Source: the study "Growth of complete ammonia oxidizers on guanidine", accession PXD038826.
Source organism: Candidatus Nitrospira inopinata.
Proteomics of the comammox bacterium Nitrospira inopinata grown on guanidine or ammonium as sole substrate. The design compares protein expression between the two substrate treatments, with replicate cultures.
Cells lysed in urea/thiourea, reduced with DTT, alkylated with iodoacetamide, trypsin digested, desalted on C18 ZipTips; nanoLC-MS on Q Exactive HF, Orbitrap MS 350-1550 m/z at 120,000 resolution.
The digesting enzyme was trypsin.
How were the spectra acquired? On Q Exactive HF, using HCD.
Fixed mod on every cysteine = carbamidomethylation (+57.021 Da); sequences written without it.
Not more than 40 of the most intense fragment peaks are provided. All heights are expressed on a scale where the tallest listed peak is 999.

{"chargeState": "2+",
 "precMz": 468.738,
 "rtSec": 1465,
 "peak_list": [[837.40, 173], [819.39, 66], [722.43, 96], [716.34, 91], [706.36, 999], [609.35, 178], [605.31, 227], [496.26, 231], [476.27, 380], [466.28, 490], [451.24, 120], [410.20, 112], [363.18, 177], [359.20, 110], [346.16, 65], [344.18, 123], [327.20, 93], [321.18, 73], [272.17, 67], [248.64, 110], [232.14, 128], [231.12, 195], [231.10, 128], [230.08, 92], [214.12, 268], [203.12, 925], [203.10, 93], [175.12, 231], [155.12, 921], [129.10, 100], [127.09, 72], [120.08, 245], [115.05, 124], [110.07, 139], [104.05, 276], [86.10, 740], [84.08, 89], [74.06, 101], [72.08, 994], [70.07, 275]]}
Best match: VMTELMGR, secure
Formula: C38H69N11O12S2
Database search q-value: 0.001
Species: Candidatus Nitrospira
Residues the ladder does not order: none
Matched peaks: y1 = 175.12, y2 = 232.14, y3 = 363.18, y4 = 476.27, y5 = 605.31, y6 = 706.36, y7 = 837.40, b2 = 231.12, y3-NH3 = 346.16, y7-H2O = 819.39, y7-H2O^2+ = 410.20, a2 = 203.12, int TE-CO = 203.10, int TE = 231.10, int TEL = 344.18, Imm-V = 72.08, Imm-T = 74.06, Imm-L/I = 86.10, Imm-M = 104.05